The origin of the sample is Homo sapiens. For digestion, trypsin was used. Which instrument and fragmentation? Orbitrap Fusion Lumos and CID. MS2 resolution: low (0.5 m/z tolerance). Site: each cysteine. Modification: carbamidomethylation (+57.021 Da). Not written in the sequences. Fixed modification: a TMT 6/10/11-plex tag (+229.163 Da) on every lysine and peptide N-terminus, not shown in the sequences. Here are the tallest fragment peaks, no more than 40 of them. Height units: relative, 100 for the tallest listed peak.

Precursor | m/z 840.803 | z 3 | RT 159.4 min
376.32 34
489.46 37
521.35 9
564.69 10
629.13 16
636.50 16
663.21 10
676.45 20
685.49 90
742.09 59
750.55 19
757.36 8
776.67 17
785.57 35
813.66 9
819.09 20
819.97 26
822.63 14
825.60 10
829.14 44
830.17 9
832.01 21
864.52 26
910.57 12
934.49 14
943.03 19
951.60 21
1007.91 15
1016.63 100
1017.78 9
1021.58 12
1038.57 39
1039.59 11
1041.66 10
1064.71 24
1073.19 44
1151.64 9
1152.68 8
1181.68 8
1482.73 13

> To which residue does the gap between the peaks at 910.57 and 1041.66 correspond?
The residue mass of methionine (M) is 131.04, which matches the gap of 131.09.

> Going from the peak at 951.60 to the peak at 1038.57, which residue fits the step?
That is a gap of 86.97, so it matches serine (S) (residue mass 87.03).

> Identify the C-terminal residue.
Lysine, symbol K.

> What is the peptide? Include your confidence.
FLSVSFMSQLLSSNNFLK, 99%

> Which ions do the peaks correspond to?
376.32 [y1], 489.46 [y2], 636.50 [y3], 750.55 [y4], 864.52 [y5], 951.60 [y6], 1038.57 [y7], 1151.64 [y8], 676.45 [b4], 910.57 [b6], 1041.66 [b7], 521.35 [b7++], 629.13 [b9++], 685.49 [b10++], 1482.73 [b11], 742.09 [b11++], 785.57 [b12++], 829.14 [b13++], 943.03 [b15++], 1021.58 [y7-NH3], 776.67 [b12-H2O++], 819.97 [b13-H2O++], 1039.59 [y7 isotope], 1152.68 [y8 isotope]

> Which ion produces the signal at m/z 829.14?
It is b13++ at m/z 829.14: the first 13 residues (FLSVSFMSQLLSS), charge 2+.

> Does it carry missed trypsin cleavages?
No missed cleavages.